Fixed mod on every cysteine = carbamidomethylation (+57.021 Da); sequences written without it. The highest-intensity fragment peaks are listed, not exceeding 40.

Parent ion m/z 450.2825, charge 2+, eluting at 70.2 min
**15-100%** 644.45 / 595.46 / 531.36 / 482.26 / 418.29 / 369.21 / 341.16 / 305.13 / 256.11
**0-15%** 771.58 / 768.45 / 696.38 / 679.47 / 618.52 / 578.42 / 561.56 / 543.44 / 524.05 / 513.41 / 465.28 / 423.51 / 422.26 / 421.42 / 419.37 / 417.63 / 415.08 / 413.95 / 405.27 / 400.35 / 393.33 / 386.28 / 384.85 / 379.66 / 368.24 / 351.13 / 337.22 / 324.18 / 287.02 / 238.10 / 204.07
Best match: [Formyl]-LNLLITGK
Estimated confidence: 0.90
Runners-up: none in contention
Formula: C41H74N10O12
Monoisotopic mass: 898.5488 Da
Error: +1.9 ppm
Cleavages seen: 5 of 7
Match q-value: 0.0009
Precursor neutral mass: 898.550 Da
Order not fixed by the main ion series: L1-N2, G7-K8
Annotated peaks:
* 204.07 = y2
* 305.13 = y3
* 418.29 = y4
* 531.36 = y5
* 644.45 = y6
* 256.11 = b2
* 369.21 = b3
* 482.26 = b4
* 595.46 = b5
* 696.38 = b6
* 513.41 = y5-18
* 238.10 = b2-18
* 351.13 = b3-18
* 465.28 = b4-17
* 578.42 = b5-17
* 679.47 = b6-17
* 341.16 = a3
* 419.37 = y4 13C

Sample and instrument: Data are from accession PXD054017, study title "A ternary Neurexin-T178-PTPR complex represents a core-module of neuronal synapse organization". Species listed for the study: Mus musculus and Rattus norvegicus. The sample: material: brain membrane fraction; treatment: affinity purification with anti-NRX1-3; method: Orbitrap Elite, CID top10. Proteolysis: trypsin. Fragmentation used: CID. Fragment m/z values are accurate only to about 0.5.